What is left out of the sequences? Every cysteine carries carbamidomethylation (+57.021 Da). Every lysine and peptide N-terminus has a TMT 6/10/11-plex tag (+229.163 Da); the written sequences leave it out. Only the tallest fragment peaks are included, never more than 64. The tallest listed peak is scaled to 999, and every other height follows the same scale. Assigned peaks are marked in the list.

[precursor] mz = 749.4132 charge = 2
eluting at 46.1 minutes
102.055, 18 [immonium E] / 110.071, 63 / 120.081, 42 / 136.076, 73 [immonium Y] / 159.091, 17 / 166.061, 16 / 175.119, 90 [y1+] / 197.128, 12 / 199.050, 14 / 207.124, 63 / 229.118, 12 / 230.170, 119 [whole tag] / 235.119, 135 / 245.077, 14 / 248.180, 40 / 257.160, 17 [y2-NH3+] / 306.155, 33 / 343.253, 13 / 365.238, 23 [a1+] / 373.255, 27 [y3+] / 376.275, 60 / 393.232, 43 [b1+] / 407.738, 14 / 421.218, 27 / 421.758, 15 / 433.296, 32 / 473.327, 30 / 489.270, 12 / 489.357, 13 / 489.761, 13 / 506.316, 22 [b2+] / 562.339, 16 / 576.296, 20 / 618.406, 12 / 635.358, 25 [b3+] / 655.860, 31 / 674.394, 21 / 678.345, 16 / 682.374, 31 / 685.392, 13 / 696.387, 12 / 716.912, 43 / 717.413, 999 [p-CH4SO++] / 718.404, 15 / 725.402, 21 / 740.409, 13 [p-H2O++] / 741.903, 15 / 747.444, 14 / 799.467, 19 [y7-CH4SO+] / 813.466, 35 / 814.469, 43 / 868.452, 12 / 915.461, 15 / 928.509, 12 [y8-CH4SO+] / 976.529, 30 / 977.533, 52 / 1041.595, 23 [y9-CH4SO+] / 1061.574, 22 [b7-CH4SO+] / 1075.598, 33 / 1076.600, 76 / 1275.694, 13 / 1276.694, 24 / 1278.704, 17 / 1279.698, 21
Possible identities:
* YLEM(+15.99)LTEVVR, 0.90
Modified residues: oxidation on M4
Formula: C64[13C]4H113N14[15N]O20S
Calculated monoisotopic mass: 1496.8112 Da

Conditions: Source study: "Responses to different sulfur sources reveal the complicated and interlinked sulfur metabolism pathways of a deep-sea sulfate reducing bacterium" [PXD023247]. Organism: Oceanidesulfovibrio marinus. Recorded for this sample: run type: fraction series; strain: CS1; material: cells. Proteins were digested with trypsin. Setup: Q Exactive Plus, HCD.